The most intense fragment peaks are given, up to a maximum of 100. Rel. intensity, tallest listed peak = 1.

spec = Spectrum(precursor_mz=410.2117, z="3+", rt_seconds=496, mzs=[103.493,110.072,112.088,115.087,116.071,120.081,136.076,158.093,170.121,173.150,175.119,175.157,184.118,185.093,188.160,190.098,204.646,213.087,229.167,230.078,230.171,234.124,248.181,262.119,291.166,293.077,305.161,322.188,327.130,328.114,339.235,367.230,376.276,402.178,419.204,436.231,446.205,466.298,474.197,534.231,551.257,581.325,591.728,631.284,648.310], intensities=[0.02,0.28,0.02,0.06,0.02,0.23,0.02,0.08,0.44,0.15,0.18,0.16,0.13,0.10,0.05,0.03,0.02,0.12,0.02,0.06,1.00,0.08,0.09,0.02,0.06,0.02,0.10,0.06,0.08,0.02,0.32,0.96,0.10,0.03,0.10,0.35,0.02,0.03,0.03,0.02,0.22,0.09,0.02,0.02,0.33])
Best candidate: [TMT6plex]-HVDPDNFR (prob. 99%)
Modified residues: a TMT 6/10/11-plex tag on the N-terminus
Chemical formula: C51[13C]4H82N15[15N]O16
Error: -5.4 ppm
Measured neutral mass: 1227.613 Da
Peptide ends: one end was not made by the enzyme
Order taken from the database: none
What each peak is: {"175.119": "y1", "322.188": "y2", "436.231": "y3", "551.257": "y4", "648.310": "y5", "367.230": "b1", "184.118": "b1^2", "466.298": "b2", "581.325": "b3", "291.166": "b3^2", "158.093": "y1-17", "305.161": "y2-17", "419.204": "y3-17", "534.231": "y4-17", "631.284": "y5-17", "339.235": "a1", "185.093": "internal-DP-28", "213.087": "internal-DP", "230.078": "internal-DN", "234.124": "internal-NF-28", "262.119": "internal-NF", "327.130": "internal-PDN", "328.114": "internal-DPD", "474.197": "internal-PDNF", "110.072": "imm. H", "112.088": "imm. R-17", "120.081": "imm. F", "230.171": "cleaved tag"}

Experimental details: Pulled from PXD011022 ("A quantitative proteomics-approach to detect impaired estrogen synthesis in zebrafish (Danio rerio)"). In terms of species, the sample is from Danio rerio. Sample details: material: liver; time: 21 days exposure. Peptides were produced with trypsin as the protease. Source instrument: Q Exactive.